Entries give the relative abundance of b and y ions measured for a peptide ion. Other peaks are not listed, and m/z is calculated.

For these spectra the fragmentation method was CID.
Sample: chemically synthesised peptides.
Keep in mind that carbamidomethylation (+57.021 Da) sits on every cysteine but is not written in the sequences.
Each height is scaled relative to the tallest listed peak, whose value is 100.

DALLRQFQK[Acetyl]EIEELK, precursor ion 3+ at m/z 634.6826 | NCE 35
187.071 3 b2
260.197 6 y2
300.155 18 b3
389.239 6 y3
413.239 8 b4
422.737 3 b7++
465.761 9 y7++
486.767 17 b8++
518.282 19 y4
529.790 7 y8++
569.341 6 b5
571.819 27 b9++
603.324 8 y9++
667.354 4 y10++
692.883 21 b11++
697.399 7 b6
745.404 57 y11++
757.404 11 b12++
760.409 23 y6
801.946 100 y12++
821.925 25 b13++
844.468 5 b7
858.488 56 y13++
878.467 14 b14++
894.007 1 y14++
930.514 22 y7
972.526 9 b8
1058.573 4 y8
1142.632 2 b9
1271.674 1 b10
1384.758 1 b11

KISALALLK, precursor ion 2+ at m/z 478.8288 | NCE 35
147.113 3 y1
242.186 10 b2
260.197 6 y2
373.281 3 y3
400.255 10 b4
414.781 3 y8++
444.318 4 y4
557.402 12 y5
584.377 3 b6
628.439 7 y6
697.461 8 b7
715.471 100 y7
810.545 14 b8
828.555 71 y8

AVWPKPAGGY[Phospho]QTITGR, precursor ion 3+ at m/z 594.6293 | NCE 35
232.140 2 y2
333.188 13 y3
357.192 15 b3
446.272 11 y4
488.218 2 y8++
516.729 4 y9++
547.320 9 y5
554.255 8 b10++
618.284 6 b11++
664.822 6 y12++
668.808 15 b12++
675.378 4 y6
713.348 100 y13++
725.350 11 b13++
775.874 6 b14++
806.388 98 y14++
807.451 9 b8
1107.502 2 b10

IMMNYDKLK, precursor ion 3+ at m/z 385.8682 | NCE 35
130.602 5 y2++
147.113 6 y1
194.650 4 y3++
245.132 2 b2
252.163 2 y4++
260.197 7 y2
333.695 1 y5++
376.172 28 b3
448.704 100 b7++
456.236 2 y7++
490.215 24 b4
503.319 15 y4
505.246 3 b8++
521.757 87 y8++
653.279 3 b5
768.305 4 b6
896.400 3 b7

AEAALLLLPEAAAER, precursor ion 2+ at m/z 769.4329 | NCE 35
375.199 1 y3
428.730 1 y8++
456.245 4 b5
541.814 2 y10++
569.329 17 b6
646.315 1 y6
682.413 42 b7
743.368 100 y7
795.497 48 b8
856.452 43 y8
969.536 26 y9
1082.620 10 y10
1163.667 1 b12
1195.704 2 y11

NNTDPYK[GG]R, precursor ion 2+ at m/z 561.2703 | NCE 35
175.119 6 y1
229.093 22 b2
330.141 27 b3
339.190 6 y4++
396.704 3 y5++
417.257 10 y2
445.168 37 b4
447.227 7 y6++
474.215 4 b7++
504.249 38 y7++
542.221 33 b5
580.320 4 y3
677.373 100 y4
705.284 5 b6
792.400 70 y5
893.448 25 y6
947.422 12 b7
1007.490 1 y7